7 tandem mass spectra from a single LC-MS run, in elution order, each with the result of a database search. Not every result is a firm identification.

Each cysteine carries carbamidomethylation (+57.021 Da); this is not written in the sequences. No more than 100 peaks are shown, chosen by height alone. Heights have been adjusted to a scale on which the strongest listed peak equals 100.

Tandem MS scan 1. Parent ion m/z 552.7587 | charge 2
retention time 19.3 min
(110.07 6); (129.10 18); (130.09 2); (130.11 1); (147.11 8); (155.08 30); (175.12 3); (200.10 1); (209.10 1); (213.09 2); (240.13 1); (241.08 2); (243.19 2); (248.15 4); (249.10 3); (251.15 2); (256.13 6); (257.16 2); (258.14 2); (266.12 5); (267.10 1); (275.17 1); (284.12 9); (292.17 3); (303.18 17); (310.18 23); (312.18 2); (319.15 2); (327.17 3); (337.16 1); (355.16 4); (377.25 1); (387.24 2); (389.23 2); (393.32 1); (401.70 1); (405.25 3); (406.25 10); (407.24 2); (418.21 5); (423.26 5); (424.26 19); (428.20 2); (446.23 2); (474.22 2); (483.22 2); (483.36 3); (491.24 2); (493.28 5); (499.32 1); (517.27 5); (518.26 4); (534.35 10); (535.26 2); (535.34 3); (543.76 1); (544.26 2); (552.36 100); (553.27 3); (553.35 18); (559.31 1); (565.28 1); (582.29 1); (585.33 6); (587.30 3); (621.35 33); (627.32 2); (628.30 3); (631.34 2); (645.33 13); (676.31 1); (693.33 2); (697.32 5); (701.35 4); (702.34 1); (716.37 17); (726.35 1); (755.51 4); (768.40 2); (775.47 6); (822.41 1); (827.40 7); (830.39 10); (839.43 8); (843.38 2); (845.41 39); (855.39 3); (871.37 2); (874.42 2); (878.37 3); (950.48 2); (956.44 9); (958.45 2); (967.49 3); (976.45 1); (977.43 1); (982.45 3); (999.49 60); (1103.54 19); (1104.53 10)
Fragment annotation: no ion series assigned
Candidate peptides: unknown
Part of the spectrum fits: HQAHINEQK (2+, m/z 552.78): y1+ 147.11, b2+ 266.12, y2+ 275.17, b3+ 337.16, b4+ 474.22, b5+ 587.30, y5+ 631.34, b6+ 701.35, y6+ 768.40, b7+ 830.39, y7+ 839.43, b8+ 958.45, y8+ 967.49

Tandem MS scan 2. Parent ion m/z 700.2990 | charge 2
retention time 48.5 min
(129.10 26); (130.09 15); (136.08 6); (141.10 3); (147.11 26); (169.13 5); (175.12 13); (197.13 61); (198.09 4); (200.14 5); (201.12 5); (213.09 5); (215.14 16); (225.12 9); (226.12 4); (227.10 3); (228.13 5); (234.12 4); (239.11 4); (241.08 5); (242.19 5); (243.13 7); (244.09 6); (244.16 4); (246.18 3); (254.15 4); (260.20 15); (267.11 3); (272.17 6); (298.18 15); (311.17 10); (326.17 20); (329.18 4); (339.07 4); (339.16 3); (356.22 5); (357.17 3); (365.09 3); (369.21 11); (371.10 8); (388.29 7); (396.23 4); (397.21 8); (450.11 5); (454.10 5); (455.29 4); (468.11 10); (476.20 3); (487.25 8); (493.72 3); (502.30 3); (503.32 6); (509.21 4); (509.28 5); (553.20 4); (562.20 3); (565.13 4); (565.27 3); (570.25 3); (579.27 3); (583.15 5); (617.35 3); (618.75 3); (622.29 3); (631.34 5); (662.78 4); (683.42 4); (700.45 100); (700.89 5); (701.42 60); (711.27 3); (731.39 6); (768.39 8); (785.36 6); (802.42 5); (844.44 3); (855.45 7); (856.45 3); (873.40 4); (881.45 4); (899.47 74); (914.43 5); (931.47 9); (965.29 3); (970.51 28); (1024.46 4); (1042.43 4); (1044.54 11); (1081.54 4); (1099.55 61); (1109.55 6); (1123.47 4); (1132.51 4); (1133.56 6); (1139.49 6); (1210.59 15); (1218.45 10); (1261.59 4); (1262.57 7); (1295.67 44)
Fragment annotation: no ion series assigned
Candidate peptides: not identified

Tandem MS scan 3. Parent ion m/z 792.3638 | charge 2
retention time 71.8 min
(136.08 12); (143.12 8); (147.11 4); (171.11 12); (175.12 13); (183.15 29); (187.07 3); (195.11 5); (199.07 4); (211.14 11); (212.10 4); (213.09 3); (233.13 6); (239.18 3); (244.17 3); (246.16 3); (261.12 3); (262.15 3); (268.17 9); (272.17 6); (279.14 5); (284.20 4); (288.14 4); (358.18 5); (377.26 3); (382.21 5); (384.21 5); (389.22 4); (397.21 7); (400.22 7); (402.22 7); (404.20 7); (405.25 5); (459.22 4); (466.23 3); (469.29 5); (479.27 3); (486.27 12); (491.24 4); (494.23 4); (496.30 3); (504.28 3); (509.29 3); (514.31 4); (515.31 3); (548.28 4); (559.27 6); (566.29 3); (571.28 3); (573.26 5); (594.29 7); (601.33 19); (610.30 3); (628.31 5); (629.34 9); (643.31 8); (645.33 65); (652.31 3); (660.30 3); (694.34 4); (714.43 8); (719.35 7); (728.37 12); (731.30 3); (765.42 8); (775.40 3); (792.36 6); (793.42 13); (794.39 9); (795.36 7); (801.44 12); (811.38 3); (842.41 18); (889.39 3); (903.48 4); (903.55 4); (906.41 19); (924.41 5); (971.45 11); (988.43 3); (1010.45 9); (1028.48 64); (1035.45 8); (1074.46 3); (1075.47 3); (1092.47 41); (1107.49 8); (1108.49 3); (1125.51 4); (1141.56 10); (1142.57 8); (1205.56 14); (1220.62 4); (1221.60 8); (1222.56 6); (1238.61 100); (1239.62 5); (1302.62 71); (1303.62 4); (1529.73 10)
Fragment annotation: no ion series assigned
Candidate peptides: unassigned

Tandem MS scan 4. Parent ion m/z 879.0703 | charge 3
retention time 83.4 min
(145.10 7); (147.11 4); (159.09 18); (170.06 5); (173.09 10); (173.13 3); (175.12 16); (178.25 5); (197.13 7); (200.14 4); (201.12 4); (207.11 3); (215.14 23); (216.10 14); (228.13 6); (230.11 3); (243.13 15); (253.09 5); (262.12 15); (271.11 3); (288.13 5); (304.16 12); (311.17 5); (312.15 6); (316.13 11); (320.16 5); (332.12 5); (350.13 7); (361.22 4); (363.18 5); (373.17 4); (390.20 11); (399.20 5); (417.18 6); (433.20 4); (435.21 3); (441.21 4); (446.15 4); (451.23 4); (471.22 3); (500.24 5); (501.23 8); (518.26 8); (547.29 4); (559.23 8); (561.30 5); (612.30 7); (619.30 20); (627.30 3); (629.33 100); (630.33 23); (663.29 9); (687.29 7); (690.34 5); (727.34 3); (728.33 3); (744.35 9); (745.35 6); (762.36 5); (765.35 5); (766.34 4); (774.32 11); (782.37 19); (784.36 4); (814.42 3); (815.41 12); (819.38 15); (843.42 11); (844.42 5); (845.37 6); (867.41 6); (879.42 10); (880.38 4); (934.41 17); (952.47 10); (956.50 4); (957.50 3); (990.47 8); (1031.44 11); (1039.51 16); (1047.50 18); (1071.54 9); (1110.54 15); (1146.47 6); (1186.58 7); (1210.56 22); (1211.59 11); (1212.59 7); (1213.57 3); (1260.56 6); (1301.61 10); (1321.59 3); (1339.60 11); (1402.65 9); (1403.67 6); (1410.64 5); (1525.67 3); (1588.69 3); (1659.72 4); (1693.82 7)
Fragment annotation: {"147.11": "y1+", "399.20": "y3+", "559.23": "y4+", "687.29": "y6+", "774.32": "y7+", "1031.44": "y9+", "1146.47": "y10+", "316.13": "b2+", "417.18": "b3+", "728.33": "y13-H2O++", "1260.56": "b11-NH3+", "288.13": "a2+", "159.09": "imm W"}
Candidate peptides:
1) WETVVPQHANDVLDWASGACHDK	highly likely
Looks chimeric with: TAFNLTASGIYTQNEK (2+, m/z 879.44): b2+ 173.09, b3+ 320.16, y3+ 390.20, y4+ 518.26, b5+ 547.29, y5+ 619.30, y6+ 782.37, y8+ 952.47, y9+ 1039.51, y10+ 1110.54, y11+ 1211.59

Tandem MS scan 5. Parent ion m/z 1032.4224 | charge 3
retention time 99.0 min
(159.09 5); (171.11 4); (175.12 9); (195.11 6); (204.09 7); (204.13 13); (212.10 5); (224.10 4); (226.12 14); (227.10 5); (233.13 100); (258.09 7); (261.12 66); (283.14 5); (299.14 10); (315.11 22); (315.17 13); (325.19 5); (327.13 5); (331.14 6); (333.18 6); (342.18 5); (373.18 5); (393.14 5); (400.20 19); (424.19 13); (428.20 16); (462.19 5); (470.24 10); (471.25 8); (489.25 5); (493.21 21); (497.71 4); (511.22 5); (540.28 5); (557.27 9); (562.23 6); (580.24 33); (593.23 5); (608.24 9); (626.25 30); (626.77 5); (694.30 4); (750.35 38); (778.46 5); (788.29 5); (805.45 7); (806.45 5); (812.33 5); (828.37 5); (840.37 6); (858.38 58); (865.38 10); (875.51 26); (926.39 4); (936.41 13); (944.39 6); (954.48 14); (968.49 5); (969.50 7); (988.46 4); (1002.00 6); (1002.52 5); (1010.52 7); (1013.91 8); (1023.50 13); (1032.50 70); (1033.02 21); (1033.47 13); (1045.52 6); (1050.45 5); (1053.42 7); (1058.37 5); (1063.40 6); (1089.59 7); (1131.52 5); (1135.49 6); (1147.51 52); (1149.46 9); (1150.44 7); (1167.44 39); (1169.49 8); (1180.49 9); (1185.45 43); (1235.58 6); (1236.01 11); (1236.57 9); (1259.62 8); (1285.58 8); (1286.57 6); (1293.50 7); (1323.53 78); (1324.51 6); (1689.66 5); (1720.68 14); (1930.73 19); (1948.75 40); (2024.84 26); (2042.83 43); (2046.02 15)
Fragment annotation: no ion series assigned
Candidate peptides: unidentified

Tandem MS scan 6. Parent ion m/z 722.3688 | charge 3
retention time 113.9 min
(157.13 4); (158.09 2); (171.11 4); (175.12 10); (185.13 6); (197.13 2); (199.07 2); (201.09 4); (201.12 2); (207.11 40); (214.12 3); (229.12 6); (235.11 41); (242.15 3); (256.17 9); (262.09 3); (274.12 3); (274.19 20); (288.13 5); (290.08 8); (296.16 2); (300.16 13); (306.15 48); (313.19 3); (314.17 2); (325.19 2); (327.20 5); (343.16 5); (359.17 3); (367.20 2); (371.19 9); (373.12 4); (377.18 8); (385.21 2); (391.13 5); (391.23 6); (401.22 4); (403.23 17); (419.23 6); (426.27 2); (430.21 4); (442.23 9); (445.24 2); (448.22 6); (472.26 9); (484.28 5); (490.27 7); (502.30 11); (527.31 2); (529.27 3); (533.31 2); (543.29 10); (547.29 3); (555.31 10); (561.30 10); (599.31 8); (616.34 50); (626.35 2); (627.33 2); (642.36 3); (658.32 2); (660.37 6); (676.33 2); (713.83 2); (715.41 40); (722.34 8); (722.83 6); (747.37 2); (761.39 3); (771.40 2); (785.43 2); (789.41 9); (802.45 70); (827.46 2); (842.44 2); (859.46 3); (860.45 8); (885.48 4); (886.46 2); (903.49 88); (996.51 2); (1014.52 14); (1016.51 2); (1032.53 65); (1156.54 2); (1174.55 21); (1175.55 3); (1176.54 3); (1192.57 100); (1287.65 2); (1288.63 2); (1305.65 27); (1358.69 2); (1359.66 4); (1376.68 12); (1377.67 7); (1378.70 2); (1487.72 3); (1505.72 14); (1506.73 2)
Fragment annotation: no ion series assigned
Candidate peptides: unassigned

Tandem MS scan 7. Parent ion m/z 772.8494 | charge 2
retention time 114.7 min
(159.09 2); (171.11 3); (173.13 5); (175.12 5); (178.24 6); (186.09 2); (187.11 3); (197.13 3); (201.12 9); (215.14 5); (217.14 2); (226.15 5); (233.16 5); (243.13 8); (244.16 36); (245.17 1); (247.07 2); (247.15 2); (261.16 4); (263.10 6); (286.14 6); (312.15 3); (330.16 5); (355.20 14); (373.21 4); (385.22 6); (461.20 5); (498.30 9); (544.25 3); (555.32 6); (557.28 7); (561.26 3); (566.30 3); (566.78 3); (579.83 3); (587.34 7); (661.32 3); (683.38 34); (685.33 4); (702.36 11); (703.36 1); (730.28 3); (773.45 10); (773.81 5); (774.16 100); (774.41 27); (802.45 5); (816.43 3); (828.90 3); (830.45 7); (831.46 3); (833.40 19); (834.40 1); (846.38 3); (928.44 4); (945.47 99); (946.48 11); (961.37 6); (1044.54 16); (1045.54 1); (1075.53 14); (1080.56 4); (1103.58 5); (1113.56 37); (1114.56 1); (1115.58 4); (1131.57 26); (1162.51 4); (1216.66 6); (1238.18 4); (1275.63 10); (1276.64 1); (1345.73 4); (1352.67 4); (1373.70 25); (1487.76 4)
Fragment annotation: no ion series assigned
Candidate peptides: unidentified

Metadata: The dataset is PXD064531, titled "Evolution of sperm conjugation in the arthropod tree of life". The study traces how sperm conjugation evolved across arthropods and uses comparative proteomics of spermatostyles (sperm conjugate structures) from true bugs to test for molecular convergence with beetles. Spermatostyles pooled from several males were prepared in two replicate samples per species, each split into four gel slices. Sample details: organism: Cuerna striata; material: spermatostyles (pooled from several males); extract: SDS-PAGE gel slice, in-gel tryptic digest; fraction: gel slice 3. The protease here was trypsin. Measured on Orbitrap Fusion Lumos.